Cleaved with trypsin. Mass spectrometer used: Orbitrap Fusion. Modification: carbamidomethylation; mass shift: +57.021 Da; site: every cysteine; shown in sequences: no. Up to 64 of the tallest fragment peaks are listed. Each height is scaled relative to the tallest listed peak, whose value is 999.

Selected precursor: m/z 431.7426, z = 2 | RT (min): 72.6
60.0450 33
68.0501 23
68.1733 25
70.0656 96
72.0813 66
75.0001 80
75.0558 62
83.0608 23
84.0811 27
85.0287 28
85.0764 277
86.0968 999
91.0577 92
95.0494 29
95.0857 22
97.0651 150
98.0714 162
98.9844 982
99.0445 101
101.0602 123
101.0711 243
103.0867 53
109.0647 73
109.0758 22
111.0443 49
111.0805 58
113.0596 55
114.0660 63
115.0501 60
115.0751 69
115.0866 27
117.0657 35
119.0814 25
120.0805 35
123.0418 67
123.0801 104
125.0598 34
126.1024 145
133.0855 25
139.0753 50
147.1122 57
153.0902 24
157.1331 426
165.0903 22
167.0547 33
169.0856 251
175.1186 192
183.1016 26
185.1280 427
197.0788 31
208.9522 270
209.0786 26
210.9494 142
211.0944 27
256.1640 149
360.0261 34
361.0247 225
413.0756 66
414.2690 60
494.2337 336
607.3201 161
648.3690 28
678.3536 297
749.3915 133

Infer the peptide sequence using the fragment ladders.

The precursor, m/z 431.7426 with charge state 2+, has neutral mass 861.471 Da.

y series, C-terminal residue first, counted from water plus a proton (19.018):
y1 175.1186: +156.1008 = R
y? 494.2337: +319.1151 = residues not identified by this step
y? 607.3201: +113.0864 = L/I
y? 678.3536: +71.0335 = A
y? 749.3915: +71.0379 = A
Mass difference, last y ion to MH+: 113.09 = L/I

The b ions, taken from the N-terminus, build up from a proton (1.007):
b2 185.1280: +184.1207 = a gap that fits A + L/I (order open)
b3 256.1640: +71.0360 = A

These steps get as far as LAAL[gap 319.1151]R, leaving the gaps open. L is written for L/I.

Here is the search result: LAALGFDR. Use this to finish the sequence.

319.1151: GFD, 319.117 by calculation
Peptide mass: 861.471 Da (calculated).

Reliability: 98%
Ions assigned:
immonium L/I 86.10
b_2 185.13
a_2 157.13
y_4 494.23
y_6 678.35
y_1 175.12
y_5 607.32
b_3 256.16
y_7 749.39
immonium F 120.08